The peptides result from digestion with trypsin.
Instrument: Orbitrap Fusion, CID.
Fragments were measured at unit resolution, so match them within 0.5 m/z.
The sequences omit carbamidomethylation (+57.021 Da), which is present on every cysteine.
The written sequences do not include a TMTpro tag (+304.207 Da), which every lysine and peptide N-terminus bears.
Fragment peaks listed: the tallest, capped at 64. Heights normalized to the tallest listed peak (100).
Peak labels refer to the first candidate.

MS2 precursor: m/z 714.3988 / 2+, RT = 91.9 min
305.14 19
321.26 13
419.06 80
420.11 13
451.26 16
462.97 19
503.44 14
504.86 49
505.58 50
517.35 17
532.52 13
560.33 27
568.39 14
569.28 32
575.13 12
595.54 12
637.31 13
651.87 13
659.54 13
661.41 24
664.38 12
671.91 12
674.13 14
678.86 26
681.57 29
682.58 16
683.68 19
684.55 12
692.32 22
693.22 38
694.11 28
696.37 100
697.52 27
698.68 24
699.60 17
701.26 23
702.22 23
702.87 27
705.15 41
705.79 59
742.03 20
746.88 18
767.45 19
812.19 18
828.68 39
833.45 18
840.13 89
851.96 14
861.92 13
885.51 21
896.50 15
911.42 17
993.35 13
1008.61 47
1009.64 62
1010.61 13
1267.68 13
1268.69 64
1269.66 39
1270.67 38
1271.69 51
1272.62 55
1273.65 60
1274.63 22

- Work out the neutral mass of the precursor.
  Neutral mass = 2 × (m/z − 1.00728) = 1426.783 Da.

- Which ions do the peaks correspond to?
  b1 419.06, b1 isotope 420.11, y9 2+ 505.58, b2 532.52, y5 595.54, b3 661.41, y6 696.37, y6 isotope 697.52, precursor-H2O 2+ 705.79, y7 767.45, b5 833.45, y8 896.50, y9 1009.64, y9 isotope 1010.61

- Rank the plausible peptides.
  NLEATYGTVR - 85% or NIENSDK - 10%

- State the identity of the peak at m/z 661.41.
  The peak at m/z 661.41 comes from b3, that is, the first 3 residues (NLE), charge 1+.

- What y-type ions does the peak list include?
  y5, y6, y7, y8 and y9.

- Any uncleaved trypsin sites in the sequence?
  It has none.